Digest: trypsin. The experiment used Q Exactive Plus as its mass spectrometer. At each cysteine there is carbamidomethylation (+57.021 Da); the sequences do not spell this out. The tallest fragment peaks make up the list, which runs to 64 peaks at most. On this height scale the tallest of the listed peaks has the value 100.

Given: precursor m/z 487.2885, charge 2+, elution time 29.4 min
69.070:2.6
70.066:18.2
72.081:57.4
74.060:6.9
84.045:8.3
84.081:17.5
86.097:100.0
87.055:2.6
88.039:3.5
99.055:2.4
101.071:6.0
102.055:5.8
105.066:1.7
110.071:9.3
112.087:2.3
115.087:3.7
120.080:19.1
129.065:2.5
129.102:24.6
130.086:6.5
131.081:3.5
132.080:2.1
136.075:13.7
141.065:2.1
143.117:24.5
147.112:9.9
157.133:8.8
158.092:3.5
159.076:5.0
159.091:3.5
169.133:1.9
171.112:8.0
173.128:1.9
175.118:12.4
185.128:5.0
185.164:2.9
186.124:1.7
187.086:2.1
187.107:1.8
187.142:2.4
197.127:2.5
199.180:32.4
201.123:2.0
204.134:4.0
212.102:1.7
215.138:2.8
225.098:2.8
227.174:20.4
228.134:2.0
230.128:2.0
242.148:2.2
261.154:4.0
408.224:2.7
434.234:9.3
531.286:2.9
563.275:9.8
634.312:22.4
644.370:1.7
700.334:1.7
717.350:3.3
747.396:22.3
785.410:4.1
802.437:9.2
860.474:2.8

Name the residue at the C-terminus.
R, arginine.

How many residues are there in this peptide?
Residues: 9.

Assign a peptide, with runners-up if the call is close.
LLIAEGTTR, probability 99%

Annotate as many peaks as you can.
86.097	imm. L/I
199.180	a2
634.312	y6
747.396	y7
227.174	b2
175.118	y1
563.275	y5
434.234	y4
84.045	imm. E-H2O
74.060	imm. T
102.055	imm. E
158.092	y1-NH3
860.474	y8
112.087	imm. R-NH3

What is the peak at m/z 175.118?
Peak m/z 175.118 -> y1: the last residue (R), charge 1+.

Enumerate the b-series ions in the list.
b2.

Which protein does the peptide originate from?
valine--tRNA ligase (PTTT1_LOCUS41377, A0A8J9X6S2), residues 205 to 213.

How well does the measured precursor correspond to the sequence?
By calculation the m/z is 487.2875, which means an error of +2.1 ppm.